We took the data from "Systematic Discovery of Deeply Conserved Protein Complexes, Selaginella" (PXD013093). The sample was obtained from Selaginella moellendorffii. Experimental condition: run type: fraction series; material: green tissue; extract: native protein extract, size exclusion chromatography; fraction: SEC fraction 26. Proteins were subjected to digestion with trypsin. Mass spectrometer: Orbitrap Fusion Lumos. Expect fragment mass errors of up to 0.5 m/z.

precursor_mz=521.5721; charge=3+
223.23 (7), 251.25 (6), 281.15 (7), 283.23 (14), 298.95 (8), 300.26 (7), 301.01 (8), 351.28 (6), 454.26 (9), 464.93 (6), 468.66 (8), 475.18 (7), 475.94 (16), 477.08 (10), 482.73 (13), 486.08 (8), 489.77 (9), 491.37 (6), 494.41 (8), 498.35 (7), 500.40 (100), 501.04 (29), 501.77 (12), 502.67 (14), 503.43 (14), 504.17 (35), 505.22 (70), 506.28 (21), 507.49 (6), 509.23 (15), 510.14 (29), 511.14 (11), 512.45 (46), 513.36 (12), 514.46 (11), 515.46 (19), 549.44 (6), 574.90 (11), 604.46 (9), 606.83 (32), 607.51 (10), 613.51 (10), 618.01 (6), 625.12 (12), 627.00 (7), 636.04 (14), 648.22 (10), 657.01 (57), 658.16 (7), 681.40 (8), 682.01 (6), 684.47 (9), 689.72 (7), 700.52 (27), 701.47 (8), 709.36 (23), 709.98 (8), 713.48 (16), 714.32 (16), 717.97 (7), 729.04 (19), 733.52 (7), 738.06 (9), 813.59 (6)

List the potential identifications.
* HIQGDRQDFDGM(ox)K 0.90

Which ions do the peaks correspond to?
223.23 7 a2
251.25 6 b2
281.15 7 ?
283.23 14 ?
298.95 8 ?
300.26 7 ?
301.01 8 ?
351.28 6 ?
454.26 9 ?
464.93 6 ?
468.66 8 ?
475.18 7 ?
475.94 16 b8++ or y12+++
477.08 10 ?
482.73 13 ?
486.08 8 ?
489.77 9 ?
491.37 6 ?
494.41 8 ?
498.35 7 ?
500.40 100 ?
501.04 29 ?
501.77 12 ?
502.67 14 ?
503.43 14 ?
504.17 35 ?
505.22 70 ?
506.28 21 ?
507.49 6 ?
509.23 15 ?
510.14 29 ?
511.14 11 ?
512.45 46 ?
513.36 12 ?
514.46 11 ?
515.46 19 ?
549.44 6 b9++
574.90 11 ?
604.46 9 ?
606.83 32 b10++
607.51 10 ?
613.51 10 ?
618.01 6 ?
625.12 12 ?
627.00 7 ?
636.04 14 ?
648.22 10 ?
657.01 57 y11++
658.16 7 ?
681.40 8 ?
682.01 6 ?
684.47 9 ?
689.72 7 ?
700.52 27 ?
701.47 8 ?
709.36 23 ?
709.98 8 ?
713.48 16 y12++
714.32 16 ?
717.97 7 ?
729.04 19 ?
733.52 7 ?
738.06 9 ?
813.59 6 ?